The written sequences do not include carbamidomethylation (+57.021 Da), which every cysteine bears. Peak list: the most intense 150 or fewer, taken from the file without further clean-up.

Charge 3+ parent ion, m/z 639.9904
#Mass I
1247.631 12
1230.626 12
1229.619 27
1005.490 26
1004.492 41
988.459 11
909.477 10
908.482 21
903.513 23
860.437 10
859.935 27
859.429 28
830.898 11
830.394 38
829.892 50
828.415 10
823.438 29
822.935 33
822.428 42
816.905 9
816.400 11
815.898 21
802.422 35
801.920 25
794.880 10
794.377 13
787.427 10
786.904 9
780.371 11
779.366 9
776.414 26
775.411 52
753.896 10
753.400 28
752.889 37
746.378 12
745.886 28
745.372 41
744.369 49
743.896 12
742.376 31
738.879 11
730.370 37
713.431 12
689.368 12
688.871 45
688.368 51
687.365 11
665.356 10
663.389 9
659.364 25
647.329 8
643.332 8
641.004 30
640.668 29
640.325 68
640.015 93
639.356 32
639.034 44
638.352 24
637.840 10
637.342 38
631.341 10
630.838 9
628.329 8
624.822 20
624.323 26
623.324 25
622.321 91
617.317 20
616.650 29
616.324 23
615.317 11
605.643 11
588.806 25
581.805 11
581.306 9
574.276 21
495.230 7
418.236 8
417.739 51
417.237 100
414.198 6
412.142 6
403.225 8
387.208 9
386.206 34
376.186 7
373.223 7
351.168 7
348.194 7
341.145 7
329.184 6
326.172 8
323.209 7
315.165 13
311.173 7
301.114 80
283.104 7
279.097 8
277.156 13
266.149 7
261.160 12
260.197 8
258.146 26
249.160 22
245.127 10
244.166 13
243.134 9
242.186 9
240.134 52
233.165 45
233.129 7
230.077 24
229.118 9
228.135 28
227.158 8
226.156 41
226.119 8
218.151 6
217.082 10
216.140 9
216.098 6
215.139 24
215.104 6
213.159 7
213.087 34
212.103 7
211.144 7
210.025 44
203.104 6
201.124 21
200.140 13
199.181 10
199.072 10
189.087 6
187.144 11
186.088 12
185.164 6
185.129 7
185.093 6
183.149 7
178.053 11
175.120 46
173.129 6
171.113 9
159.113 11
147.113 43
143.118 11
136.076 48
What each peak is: y1 +K 147.11, y2 +I 260.20, y8++ 417.24, y11++ +IDD 588.81, y12 +A 1247.63, y12++ 624.32, y13++ +K 688.37, y14++ +E 752.89, b3 +AGG 186.09, b4 +D 301.11, b5 +I 414.20, b8 +EKA 742.38, b16++ 794.38, b17++ +A 829.89, y2-H2O 242.19, y12-H2O 1229.62, y12-H2O++ 615.32, y14-H2O++ 743.90, b4-H2O 283.10, a5 386.21, internal-ASG 216.10, internal-GGD 230.08, internal-EKA-H2O 311.17, internal-EKA 329.18, a5 13C 387.21, y8++ 13C 417.74, y12++ 13C 624.82, y13++ 13C 688.87, y13++ 13C2 689.37, b16++ 13C 794.88, b17++ 13C 830.39, b17++ 13C2 830.90, y12-H2O 13C 1230.63
Putative peptide: AGGDIEKAIDDMRASGAIK
Posterior probability: 0.99
Close rivals: none
PTMs: none
Chemical formula: C79H136N24O29S
Mass error: -6.9 ppm
Explained intensity: 27%
Bonds covered: 10 of 18
Precursor neutral mass: 1916.949 Da
Residues the ladder does not order: A1-G3, I9-D11, M12-G16

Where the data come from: Cleavage enzyme: trypsin. Precursors were fragmented using HCD; instrument: Q Exactive HF.